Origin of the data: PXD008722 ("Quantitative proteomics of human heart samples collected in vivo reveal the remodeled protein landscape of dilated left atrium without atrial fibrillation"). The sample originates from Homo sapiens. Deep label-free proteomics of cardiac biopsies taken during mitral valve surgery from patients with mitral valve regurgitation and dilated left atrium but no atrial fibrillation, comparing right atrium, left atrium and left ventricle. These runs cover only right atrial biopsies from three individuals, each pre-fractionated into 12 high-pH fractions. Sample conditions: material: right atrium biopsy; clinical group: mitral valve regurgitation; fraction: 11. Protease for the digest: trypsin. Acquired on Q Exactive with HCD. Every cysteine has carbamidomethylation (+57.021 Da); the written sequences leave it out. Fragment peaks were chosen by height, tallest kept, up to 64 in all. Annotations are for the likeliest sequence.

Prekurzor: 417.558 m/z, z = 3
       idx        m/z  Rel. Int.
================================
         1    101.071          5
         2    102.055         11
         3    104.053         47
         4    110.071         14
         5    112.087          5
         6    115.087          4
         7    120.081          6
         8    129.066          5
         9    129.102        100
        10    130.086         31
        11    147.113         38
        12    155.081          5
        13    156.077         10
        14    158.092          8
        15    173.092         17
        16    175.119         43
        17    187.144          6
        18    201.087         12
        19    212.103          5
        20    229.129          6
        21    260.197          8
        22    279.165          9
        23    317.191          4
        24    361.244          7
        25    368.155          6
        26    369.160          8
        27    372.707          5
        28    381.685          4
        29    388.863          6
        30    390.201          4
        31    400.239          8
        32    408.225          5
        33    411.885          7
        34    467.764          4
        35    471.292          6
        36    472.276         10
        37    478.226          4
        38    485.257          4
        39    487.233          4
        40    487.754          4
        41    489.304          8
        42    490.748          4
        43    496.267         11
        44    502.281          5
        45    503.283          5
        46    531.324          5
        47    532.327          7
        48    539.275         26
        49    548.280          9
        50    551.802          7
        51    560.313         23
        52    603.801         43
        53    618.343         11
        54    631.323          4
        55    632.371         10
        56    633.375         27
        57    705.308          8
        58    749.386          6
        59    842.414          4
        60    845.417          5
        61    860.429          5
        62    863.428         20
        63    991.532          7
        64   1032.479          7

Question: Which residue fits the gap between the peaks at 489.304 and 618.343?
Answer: Delta = 129.039; match: glutamate (E) (residue mass 129.043).

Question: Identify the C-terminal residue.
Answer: Lysine (K)

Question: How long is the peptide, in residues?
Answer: 10 amino acid residues.

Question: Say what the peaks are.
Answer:
147.113 y_1 +K
260.197 y_2 +I
361.244 y_3 +T
489.304 y_4 +Q
618.343 y_5 +E
749.386 y_6 +M
863.428 y_7 +N
991.532 y_8 +K
496.267 y_8^2
560.313 y_9^2 +K
502.281 b_4
381.685 b_6^2 +ME
129.102 y_1-H2O
130.086 y_1-NH3
471.292 y_4-H2O
472.276 y_4-NH3
845.417 y_7-H2O
487.754 y_8-NH3^2
551.802 y_9-NH3^2
485.257 b_4-NH3
487.233 b_8-H2O^2
411.885 prec-NH3^3
101.071 Q immonium
102.055 E immonium
104.053 M immonium

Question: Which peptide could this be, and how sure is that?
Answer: MKKNMEQTIK
Confidence: confident, 99%
Lower-ranked matches: n/a

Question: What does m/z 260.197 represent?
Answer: m/z 260.197 represents y_2, namely the last 2 residues (IK), charge 1+.

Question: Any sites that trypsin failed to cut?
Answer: The count is 2, after K2 and K3.

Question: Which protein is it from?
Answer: Myosin-6 (MYH6, P13533), residues 1784 to 1793; the same sequence is also encoded elsewhere (other genes: 1).